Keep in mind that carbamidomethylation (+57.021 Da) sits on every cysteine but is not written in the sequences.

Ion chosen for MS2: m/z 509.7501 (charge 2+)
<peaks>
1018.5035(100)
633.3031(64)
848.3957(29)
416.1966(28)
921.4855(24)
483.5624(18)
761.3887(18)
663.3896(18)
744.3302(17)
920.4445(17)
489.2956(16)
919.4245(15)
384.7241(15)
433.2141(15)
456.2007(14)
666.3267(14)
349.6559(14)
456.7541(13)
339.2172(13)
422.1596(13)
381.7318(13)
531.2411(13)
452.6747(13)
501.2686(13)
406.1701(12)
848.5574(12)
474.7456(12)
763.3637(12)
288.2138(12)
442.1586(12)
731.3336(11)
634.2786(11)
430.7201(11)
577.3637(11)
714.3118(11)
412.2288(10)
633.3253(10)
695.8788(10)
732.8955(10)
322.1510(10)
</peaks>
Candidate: VASQAEGNSR [probable, 90%]
Formula: C39H67N15O17
Calculated monoisotopic mass: 1017.4839 Da
Share of listed intensity explained: 24%
Bonds covered: 4 of 9
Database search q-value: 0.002
Peak annotations:
433.2141 y4
633.3031 y6
848.3957 y8
919.4245 y9
416.1966 y4-NH3
744.3302 y7-NH3

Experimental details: Taxon: Arabidopsis thaliana. The sample: material: seedlings; time: 10 days; extract: anti-GFP immunoprecipitation. The proteins had been digested by trypsin. Instrument used: timsTOF Pro. Fragmentation used: CID.